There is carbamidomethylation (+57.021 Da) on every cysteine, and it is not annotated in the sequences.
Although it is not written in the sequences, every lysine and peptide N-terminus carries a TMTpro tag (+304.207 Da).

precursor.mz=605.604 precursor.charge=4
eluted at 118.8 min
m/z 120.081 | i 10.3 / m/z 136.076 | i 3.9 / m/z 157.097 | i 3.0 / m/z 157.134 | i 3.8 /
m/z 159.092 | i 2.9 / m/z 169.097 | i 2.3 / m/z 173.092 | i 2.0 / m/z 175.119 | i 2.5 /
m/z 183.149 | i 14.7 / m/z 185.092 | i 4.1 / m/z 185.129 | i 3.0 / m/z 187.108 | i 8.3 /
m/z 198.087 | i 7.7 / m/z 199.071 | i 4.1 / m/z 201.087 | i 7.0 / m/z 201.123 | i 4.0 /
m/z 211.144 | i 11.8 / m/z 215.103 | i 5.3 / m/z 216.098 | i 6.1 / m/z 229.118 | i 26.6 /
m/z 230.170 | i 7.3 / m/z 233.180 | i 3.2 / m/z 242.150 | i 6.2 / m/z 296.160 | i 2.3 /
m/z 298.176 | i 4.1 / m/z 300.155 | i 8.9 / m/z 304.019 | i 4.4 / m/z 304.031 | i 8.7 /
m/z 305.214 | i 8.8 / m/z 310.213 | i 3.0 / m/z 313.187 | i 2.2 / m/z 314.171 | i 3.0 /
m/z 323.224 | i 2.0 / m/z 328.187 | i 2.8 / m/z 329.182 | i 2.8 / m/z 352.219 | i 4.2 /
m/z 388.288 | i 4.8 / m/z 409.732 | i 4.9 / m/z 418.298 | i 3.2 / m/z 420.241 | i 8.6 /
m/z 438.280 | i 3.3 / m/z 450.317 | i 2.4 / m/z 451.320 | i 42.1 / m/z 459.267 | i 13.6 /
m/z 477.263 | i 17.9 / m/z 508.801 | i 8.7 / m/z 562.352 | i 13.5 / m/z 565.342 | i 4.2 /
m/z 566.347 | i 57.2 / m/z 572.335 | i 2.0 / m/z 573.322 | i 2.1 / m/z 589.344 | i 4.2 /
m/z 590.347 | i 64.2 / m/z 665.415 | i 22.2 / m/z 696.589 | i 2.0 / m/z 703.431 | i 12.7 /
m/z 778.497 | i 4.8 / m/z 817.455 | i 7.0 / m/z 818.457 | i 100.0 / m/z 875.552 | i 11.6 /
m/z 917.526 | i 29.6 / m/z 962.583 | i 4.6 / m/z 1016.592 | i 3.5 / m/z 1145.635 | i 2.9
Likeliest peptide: DGLLDVVEALQSPLVDK [very high]
Calculated monoisotopic mass: 2418.3867 Da
Intensity explained: 83%
Bond coverage: 14 of 16
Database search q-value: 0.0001
Source protein: Acyl-coenzyme A thioesterase 2, mitochondrial (Acot2, O55171)
Precursor neutral mass: 2418.387 Da
Fragment annotation: b5 = 818.457; b3 = 590.347; y2 = 566.347; y1 = 451.320; b6 = 917.526; int LD = 229.118; y3 = 665.415; b2 = 477.263; int PL-CO = 183.149; a3 = 562.352; b4 = 703.431; int PL = 211.144; y5 = 875.552; int VEA = 300.155; tag ion = 305.214; b1 = 420.241; int DV-CO = 187.108; int QS-H2O = 198.087; int EA = 201.087; int LQ = 242.150; int QS = 216.098; int DV = 215.103; y4 = 778.497; y6 = 962.583; int SPL = 298.176; int SP = 185.092; int LD-CO = 201.123; int AL-CO = 157.134; b7 = 1016.592; y5 2+ = 438.280; int DVV = 314.171; int SP-CO = 157.097; int AL = 185.129; int PLV = 310.213; b8 = 1145.635; int LDV = 328.187; int LQS = 329.182; int ALQ = 313.187; int EA-CO = 173.092; b3-H2O = 572.335

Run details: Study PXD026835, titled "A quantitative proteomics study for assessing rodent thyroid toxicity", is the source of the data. In terms of species, the sample is from Rattus norvegicus. The sample: strain: Wistar (RjHan:WI), male; material: liver; fraction: 2. Peptides were generated by digestion with trypsin. For these measurements the instrument was Q Exactive HF and fragmentation was done by HCD.